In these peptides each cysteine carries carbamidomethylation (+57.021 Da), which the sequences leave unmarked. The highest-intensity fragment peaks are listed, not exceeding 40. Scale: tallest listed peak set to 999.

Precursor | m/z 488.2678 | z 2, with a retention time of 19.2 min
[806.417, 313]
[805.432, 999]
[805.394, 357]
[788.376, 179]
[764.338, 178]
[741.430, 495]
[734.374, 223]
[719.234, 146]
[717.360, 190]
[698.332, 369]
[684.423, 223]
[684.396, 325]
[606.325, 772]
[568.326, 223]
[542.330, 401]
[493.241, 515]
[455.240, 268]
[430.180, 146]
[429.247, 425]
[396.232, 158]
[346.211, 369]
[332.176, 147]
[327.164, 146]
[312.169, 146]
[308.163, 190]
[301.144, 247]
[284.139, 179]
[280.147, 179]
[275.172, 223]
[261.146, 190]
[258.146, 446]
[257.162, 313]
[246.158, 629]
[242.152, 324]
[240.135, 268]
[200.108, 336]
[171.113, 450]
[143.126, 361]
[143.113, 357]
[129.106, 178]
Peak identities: 275.172 is y2 +QK, 346.211 is y3 +A, 493.241 is y4 +M[+15.9949], 606.325 is y5 +L, 734.374 is y6 +Q, 805.432 is y7 +A, 171.113 is b2 +AV, 242.152 is b3 +A, 257.162 is y2-H2O, 258.146 is y2-NH3, 429.247 is y4-CH4SO, 542.330 is y5-CH4SO, 717.360 is y6-NH3, 741.430 is y7-CH4SO
Possible identities:
- AVAQLM[+15.9949]AQK (prob. 99%)
Modifications: oxidation on M6
Calculated monoisotopic mass: 974.5219 Da
Error: -0.9 ppm
Cleavages seen: 6 of 8
Source protein: 3-oxoacyl-[acyl-carrier-protein] reductase (Cbr4, Q91VT4)
Location: 17-25
Taxon: Mus musculus
Precursor neutral mass: 974.521 Da

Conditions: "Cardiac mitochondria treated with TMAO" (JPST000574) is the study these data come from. Species of origin: Mus musculus. Sample conditions: run type: fraction series; material: cardiac mitochondria; extract: SDS-PAGE in-gel tryptic digest. Digest: trypsin. The peptides were measured on TripleTOF 5600.